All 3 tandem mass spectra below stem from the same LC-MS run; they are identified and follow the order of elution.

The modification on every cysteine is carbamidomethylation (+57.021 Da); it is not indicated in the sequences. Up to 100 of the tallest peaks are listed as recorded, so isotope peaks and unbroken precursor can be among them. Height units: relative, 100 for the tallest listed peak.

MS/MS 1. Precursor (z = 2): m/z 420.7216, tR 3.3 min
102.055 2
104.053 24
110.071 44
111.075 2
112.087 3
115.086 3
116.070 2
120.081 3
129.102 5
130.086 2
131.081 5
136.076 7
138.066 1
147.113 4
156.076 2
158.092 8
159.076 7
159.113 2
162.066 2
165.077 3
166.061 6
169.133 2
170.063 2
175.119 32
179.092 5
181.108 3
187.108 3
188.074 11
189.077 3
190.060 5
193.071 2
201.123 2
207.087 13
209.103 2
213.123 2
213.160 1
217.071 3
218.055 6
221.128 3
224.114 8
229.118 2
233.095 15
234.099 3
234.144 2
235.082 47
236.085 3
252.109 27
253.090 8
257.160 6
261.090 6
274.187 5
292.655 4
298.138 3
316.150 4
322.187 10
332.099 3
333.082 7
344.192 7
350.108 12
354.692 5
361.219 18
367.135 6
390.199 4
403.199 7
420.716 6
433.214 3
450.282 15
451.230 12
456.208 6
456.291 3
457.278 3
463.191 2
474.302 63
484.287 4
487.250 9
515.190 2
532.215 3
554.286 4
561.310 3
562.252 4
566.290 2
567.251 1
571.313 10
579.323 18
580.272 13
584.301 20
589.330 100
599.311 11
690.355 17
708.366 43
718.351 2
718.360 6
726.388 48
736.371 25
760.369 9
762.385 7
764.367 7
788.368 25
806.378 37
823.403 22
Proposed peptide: NHDLSVR (confident, 99%)
Chemical formula: C34H57N13O12
Cleavages seen: 6 of 6
Peak assignments:
110.071,imm H
111.075,imm H M+1
112.087,imm R-NH3
158.092,y1-NH3
159.113,internal SV-CO
175.119,y1
187.108,internal SV
201.123,internal LS
224.114,a2
229.118,internal DL
235.082,b2-NH3
236.085,b2-NH3 M+1
252.109,b2
257.160,y2-NH3
274.187,y2
298.138,internal DLS-H2O
316.150,internal DLS
344.192,y3-NH3
350.108,b3-NH3
354.692,y6-H2O++
361.219,y3
367.135,b3
420.716,p++
456.291,y4-H2O
457.278,y4-NH3
463.191,b4-NH3
474.302,y4
567.251,b5
571.313,y5-H2O
589.330,y5
726.388,y6

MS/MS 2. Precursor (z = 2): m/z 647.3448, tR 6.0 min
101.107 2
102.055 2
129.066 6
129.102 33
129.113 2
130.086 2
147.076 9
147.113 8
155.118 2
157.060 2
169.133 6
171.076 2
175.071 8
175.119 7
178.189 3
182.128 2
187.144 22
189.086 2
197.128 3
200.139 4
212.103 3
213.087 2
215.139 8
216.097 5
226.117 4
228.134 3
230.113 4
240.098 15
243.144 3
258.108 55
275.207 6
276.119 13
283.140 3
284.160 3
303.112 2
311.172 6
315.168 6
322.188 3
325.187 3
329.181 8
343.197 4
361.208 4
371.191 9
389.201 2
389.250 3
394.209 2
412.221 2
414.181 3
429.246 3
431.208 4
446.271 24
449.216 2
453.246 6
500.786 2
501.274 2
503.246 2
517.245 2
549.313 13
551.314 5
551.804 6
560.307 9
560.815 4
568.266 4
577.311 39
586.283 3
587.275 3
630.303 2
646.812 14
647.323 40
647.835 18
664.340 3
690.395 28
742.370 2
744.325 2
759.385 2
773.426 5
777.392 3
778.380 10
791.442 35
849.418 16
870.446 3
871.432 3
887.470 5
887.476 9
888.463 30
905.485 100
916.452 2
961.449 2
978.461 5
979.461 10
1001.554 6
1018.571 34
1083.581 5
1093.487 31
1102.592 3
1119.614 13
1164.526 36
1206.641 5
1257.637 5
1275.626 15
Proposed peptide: SSTINTIMGNKK (confident, 99%)
Chemical formula: C53H96N16O19S
Cleavages seen: 11 of 11
Peak assignments:
101.107,imm K
129.102,y1-H2O
130.086,y1-NH3
147.076,a2
147.113,y1
157.060,b2-H2O
171.076,internal ST-H2O
175.071,b2
187.144,internal TI-CO
189.086,internal ST
197.128,internal TI-H2O
215.139,internal TI
216.097,internal NT
228.134,internal IN
243.144,internal NK
258.108,b3-H2O
275.207,y2
276.119,b3
303.112,internal MGN
311.172,internal TIN-H2O
329.181,internal TIN
361.208,a4
371.191,b4-H2O
389.201,b4
389.250,y3
429.246,y4-NH3
431.208,internal MGNK
446.271,y4
453.246,y8++
500.786,y9-H2O++
501.274,y9-NH3++
503.246,b5
551.804,y10-NH3++
560.307,y10++
577.311,y5
586.283,b6-H2O
690.395,y6
773.426,y7-H2O
791.442,y7
887.476,y8-H2O
888.463,y8-NH3
905.485,y8
1018.571,y9
1102.592,y10-NH3
1119.614,y10
1206.641,y11
Probably co-isolated: KADEANDNLFR [z=2] - y1 175.119, b2 200.139, b3 315.168, y2 322.188, y4 549.313, y5 664.340, y6 778.380, y7 849.418, y8 978.461, y9 1093.487, y10 1164.526

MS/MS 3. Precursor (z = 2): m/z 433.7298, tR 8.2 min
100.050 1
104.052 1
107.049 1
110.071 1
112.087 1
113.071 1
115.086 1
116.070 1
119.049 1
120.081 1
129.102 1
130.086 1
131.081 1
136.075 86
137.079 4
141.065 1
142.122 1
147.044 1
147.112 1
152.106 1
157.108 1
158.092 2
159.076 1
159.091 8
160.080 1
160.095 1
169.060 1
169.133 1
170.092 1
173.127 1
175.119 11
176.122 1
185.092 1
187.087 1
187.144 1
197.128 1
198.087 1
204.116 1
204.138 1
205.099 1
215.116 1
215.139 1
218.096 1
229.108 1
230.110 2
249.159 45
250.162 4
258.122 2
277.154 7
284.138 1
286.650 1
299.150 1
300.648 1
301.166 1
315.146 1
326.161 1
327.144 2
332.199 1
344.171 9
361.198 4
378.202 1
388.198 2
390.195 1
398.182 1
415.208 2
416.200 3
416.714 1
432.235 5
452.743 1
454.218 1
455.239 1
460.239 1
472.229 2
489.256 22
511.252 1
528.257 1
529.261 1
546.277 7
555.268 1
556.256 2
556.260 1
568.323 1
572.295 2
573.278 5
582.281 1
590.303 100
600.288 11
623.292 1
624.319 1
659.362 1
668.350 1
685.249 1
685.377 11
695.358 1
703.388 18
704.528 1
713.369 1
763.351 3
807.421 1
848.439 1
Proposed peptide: YLTGAWR (confident, 99%)
Chemical formula: C41H59N11O10
Cleavages seen: 5 of 6
Peak assignments:
112.087,imm R-NH3
131.081,internal TG-CO
136.075,imm Y
137.079,imm Y M+1
141.065,internal TG-H2O
157.108,y1-H2O
158.092,y1-NH3
159.076,internal TG
159.091,imm W
160.080,internal TG M+1
160.095,imm W M+1
175.119,y1
176.122,y1 M+1
187.144,internal LT-CO
197.128,internal LT-H2O
215.139,internal LT
249.159,a2
250.162,a2 M+1
258.122,internal AW
277.154,b2
286.650,y5-H2O++
315.146,internal GAW
344.171,y2-NH3
361.198,y2
378.202,b3
415.208,y3-NH3
472.229,y4-NH3
489.256,y4
572.295,y5-H2O
573.278,y5-NH3
590.303,y5
685.377,y6-H2O
703.388,y6

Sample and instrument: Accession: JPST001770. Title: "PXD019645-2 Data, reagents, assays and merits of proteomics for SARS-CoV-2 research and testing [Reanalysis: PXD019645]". Enzyme used for proteolysis: trypsin. Recorded on Orbitrap Fusion Lumos.